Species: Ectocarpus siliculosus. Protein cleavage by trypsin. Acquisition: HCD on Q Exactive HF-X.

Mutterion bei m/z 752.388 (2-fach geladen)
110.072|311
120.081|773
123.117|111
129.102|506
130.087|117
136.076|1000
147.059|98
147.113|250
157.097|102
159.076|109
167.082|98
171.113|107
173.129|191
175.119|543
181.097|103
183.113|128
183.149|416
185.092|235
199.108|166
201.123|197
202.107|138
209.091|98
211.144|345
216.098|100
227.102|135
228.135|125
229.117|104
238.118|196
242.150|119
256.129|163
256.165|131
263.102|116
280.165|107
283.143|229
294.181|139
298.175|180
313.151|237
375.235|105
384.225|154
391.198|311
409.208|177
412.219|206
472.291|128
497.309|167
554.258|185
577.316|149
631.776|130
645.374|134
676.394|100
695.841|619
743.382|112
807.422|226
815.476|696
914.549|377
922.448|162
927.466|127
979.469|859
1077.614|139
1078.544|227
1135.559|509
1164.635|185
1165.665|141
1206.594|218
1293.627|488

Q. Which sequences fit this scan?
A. LPSAGVGDMVMATVR
Assignment confidence: very high

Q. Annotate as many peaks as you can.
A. 175.119 y1, 183.149 a2, 211.144 b2, 216.098 internal SAG, 228.135 internal AGV, 238.118 internal PSA-H2O, 256.129 internal PSA, 280.165 b3-H2O, 298.175 b3, 313.151 internal PSAG, 375.235 y3, 412.219 internal PSAGV, 577.316 y5, 695.841 y14^2, 743.382 prec-H2O^2, 807.422 y7, 922.448 y8, 927.466 b10, 979.469 y9, 1078.544 y10, 1135.559 y11, 1206.594 y12, 1293.627 y13

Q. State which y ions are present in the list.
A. y1, y3, y5, y7, y8, y9, y10, y11, y12, y13 and y14.